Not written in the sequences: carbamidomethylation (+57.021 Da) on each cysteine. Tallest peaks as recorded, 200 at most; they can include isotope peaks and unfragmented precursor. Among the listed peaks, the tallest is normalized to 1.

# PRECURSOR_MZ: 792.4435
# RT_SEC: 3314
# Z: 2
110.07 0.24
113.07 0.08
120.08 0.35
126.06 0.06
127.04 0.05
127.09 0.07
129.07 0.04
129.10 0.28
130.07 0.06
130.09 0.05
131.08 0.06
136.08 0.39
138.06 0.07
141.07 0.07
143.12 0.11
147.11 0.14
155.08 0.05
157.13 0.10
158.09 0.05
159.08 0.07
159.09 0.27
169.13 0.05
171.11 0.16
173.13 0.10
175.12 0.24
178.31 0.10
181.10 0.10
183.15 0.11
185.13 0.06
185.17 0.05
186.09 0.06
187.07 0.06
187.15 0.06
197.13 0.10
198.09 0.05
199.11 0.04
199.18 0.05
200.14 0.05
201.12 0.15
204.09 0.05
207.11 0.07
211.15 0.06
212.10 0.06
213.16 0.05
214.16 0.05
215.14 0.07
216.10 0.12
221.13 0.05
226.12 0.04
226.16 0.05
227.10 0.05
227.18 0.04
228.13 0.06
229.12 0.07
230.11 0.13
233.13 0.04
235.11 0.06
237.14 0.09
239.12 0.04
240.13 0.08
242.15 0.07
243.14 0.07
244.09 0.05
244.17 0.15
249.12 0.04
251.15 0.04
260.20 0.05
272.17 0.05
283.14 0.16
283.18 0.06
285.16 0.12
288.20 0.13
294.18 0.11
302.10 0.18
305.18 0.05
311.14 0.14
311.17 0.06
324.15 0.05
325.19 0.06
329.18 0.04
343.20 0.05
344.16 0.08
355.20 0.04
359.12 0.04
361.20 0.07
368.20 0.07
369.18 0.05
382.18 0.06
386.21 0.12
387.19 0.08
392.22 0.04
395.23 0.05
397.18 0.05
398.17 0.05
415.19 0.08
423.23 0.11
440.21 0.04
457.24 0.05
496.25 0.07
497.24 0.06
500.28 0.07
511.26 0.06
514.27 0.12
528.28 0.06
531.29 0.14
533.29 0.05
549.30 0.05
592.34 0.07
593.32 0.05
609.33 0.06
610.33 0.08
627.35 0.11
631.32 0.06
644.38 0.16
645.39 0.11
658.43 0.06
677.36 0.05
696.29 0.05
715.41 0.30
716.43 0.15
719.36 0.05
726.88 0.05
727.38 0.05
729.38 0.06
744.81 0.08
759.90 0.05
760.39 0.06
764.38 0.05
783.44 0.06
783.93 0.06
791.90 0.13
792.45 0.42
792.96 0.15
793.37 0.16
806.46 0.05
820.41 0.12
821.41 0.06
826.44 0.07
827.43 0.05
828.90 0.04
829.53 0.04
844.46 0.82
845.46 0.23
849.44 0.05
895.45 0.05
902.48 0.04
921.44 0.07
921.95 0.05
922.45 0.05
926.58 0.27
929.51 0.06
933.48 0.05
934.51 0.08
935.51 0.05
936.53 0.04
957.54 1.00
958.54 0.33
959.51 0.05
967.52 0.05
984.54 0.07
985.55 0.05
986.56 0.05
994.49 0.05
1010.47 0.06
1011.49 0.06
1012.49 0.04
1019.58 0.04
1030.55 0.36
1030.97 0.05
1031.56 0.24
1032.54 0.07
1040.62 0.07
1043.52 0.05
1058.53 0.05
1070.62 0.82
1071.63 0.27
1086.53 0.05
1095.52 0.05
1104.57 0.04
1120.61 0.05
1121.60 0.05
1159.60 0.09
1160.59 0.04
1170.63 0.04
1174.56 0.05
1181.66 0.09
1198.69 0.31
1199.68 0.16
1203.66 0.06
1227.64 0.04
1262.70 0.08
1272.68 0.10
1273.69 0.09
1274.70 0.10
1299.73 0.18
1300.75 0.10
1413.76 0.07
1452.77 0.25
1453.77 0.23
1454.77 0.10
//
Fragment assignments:
175.12  y1
288.20  y2
531.29  y4
644.38  y5
715.41  y6
844.46  y7
957.54  y8
1070.62  y9
1198.69  y10
1299.73  y11
171.11  b2
285.16  b3
386.21  b4
514.27  b5
627.35  b6
158.09  y1-NH3
826.44  y7-H2O
827.43  y7-NH3
1181.66  y10-NH3
368.20  b4-H2O
496.25  b5-H2O
497.24  b5-NH3
609.33  b6-H2O
610.33  b6-NH3
143.12  a2
783.44  precursor-H2O^2
792.45  precursor^2
325.19  int(TQL-H2O)
343.20  int(TQL)
344.16  int(NTQ)
457.24  int(NTQL)
783.93  precursor-H2O^2 M+1
845.46  y7 M+1
958.54  y8 M+1
1071.63  y9 M+1
1199.68  y10 M+1
Best hit: VANTQLIEALNEIR
Est. probability: 99%
Modifications: none
Molecular formula: C68H118N20O23
Calculated monoisotopic mass: 1582.8679 Da
Matched intensity: 35%
Cleavages seen: 11 of 13
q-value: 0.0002
Neutral mass: 1582.872 Da
Order not shown by the fragments: V1-A2, N11-E12

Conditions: The digestion used trypsin. Fragment spectra were generated by HCD and measured on Orbitrap Fusion Lumos.